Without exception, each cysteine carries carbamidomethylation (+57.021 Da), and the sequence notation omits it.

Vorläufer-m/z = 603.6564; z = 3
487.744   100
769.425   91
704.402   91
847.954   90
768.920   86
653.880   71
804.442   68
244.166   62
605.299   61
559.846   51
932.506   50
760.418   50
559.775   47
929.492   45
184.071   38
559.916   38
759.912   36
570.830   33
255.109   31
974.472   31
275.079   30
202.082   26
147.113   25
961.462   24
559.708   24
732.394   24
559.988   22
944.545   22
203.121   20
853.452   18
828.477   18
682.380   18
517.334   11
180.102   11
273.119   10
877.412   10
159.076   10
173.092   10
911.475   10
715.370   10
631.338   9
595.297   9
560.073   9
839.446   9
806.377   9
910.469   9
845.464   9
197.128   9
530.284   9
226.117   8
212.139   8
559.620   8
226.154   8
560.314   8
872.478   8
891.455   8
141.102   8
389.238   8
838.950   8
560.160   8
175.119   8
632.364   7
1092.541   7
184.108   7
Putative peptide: [+43.0058]-ASAETPRPQPVDKLEK, probability 99%
Modifications: carbamylation on the N-terminus
Calculated monoisotopic mass: 1807.9428 Da
Matched intensity: 46%
Organism: Homo sapiens
Observed mass: 1807.947 Da
Interpreted peaks: 147.11 y1, 184.07 b2-H2O, 202.08 b2, 255.11 b3-H2O, 273.12 b3, 389.24 y3, 517.33 y4, 632.36 y5, 653.88 y11(2+), 682.38 internal PVDKLE, 704.40 y12(2+), 759.91 y13-H2O(2+), 760.42 y13-NH3(2+), 768.92 y13(2+), 769.43 y13(2+) M+1, 804.44 y14(2+), 828.48 y7, 838.95 y15-H2O(2+), 839.45 y15-NH3(2+), 847.95 y15(2+)

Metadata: The sample under study is from Homo sapiens. Experimental condition: strain: NB4; material: cells; medium: RPMI-1640; method: label-free nanoLC-MS/MS, Q Exactive, Top10 HCD. The sample was digested using trypsin. The fragmentation method was HCD.